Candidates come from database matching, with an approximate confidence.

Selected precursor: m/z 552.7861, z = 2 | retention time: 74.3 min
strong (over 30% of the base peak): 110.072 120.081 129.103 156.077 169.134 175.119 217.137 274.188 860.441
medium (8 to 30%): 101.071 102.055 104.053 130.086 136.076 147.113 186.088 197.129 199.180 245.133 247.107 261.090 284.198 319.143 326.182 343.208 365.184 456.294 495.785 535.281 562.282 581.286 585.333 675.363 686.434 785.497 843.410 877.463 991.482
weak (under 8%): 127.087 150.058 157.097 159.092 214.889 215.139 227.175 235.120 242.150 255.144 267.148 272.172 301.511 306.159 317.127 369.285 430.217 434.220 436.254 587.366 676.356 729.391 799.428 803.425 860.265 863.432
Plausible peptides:
#1 LMGQIQQMR (very strong)
Mods: none | Elemental formula: C45H81N15O13S2 | Bond coverage: 8 of 8 | Neutral mass: 1103.558 Da | Order not fixed by the main ion series: none
Marked peaks: 175.119: y1; 306.159: y2; 434.220: y3; 562.282: y4; 675.363: y5; 803.425: y6; 860.441: y7; 991.482: y8; 245.133: b2; 430.217: b4; 799.428: b7; 843.410: y7-NH3; 217.137: a2; 317.127: internal-MGQ; 101.071: imm Q; 104.053: imm M

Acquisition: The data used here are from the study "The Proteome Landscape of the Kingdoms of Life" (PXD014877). Conditions of this sample: organism: Gallus gallus; fraction: high-pH fraction 7. Enzyme: trypsin. Instrument: Q Exactive, HCD.